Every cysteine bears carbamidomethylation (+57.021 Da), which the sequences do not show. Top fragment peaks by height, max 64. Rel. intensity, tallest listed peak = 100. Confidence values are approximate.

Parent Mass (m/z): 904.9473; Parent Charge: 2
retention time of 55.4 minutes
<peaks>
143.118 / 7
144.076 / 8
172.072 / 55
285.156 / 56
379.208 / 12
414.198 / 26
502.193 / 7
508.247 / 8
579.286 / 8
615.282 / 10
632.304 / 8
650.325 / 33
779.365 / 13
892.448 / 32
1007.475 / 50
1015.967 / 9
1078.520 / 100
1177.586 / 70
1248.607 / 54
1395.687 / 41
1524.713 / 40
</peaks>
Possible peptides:
1. NGIEFAVADLEAAEFGR | very strong
Molecular formula: C80H121N21O27 | Species: Amycolatopsis mediterranei | Observed mass: 1807.880 Da | Order not fixed by the main ion series: N1-G2, F15-R17
Assigned peaks:
<peaks>
143.118 / 7 [none]
144.076 / 8 [a2]
172.072 / 55 [b2]
285.156 / 56 [b3]
379.208 / 12 [y3]
414.198 / 26 [b4]
502.193 / 7 [none]
508.247 / 8 [y4]
579.286 / 8 [y5]
615.282 / 10 [b6-NH3]
632.304 / 8 [b6]
650.325 / 33 [y6]
779.365 / 13 [y7]
892.448 / 32 [y8]
1007.475 / 50 [y9]
1015.967 / 9 [none]
1078.520 / 100 [y10]
1177.586 / 70 [y11]
1248.607 / 54 [y12]
1395.687 / 41 [y13]
1524.713 / 40 [y14]
</peaks>

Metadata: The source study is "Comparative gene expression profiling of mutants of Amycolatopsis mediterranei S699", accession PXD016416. The sample was taken from Amycolatopsis mediterranei S699. Experimental condition: material: cells. Peptides were produced with trypsin as the protease. Measured on Q Exactive.